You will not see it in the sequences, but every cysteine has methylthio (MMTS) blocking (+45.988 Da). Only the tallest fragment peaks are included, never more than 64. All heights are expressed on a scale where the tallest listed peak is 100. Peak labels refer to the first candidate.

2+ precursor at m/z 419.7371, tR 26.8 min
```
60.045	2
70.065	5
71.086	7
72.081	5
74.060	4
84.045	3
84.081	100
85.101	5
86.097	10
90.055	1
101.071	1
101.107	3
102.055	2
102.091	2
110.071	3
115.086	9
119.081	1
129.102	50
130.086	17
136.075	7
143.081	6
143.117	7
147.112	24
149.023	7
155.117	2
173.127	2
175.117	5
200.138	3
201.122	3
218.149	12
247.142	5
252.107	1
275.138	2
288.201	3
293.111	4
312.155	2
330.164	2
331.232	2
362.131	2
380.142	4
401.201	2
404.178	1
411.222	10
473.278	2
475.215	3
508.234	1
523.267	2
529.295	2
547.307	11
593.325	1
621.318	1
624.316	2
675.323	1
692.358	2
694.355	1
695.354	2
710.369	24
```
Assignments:
y1: 147.112
y2: 218.149
y3: 331.232
y5: 547.307
y6: 710.369
b4: 508.234
b5: 621.318
b6: 692.358
y1-H2O: 129.102
y1-NH3: 130.086
y2-H2O: 200.138
y2-NH3: 201.122
y5-H2O: 529.295
b2-NH3: 275.138
b3-NH3: 404.178
a1: 101.107
a5: 593.325
parent-NH3++: 411.222
internal ESL-H2O: 312.155
internal ESL: 330.164
internal YES-H2O: 362.131
internal YES: 380.142
internal ESLA: 401.201
S immonium: 60.045
E-H2O immonium: 84.045
K-NH3 immonium: 84.081
L/I immonium: 86.097
E immonium: 102.055
Y immonium: 136.075
Candidate: KYESLAK
Estimated confidence: very high
PTMs: none
Elemental formula: C38H63N9O12
Precursor mass error: +0.0 ppm
Explained intensity: 76%
Cleavages seen: 5 of 6

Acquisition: The sample was taken from Saccharomyces cerevisiae. Sample conditions: material: whole cell lysate, affinity pulldown eluate; medium: YPD; time: mid-exponential phase. The protease used was trypsin. Instrument for these spectra: Q Exactive.